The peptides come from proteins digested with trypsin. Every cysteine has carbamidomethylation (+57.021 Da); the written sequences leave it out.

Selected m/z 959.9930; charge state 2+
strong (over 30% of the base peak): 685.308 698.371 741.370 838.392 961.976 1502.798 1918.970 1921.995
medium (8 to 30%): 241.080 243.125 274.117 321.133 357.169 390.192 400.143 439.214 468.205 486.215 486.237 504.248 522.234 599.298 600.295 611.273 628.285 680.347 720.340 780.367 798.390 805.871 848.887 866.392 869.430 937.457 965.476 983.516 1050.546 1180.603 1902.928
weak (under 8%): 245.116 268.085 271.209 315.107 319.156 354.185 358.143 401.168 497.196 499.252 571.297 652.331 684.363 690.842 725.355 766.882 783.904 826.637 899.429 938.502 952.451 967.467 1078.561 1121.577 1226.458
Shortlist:
1. NLEEQALALVGQDVYEK, probability 90%
Mods: none
Theoretical neutral mass: 1917.9684 Da
Mass error: +1.6 ppm
Cleavages seen: 8 of 16
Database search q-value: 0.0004
Residues the ladder does not order: N1-E3, Q5-A6, G11-V14, Y15-K17
Interpreted peaks: b(3) at 357.169, y(3) at 439.214, b(4)-H2O at 468.205, b(4) at 486.215, b(6) at 685.308, b(7) at 798.390, y(7) at 838.392, b(8) at 869.430, y(8) at 937.457, b(9)-NH3 at 965.476, y(9) at 1050.546, y(10) at 1121.577, precursor at 1918.970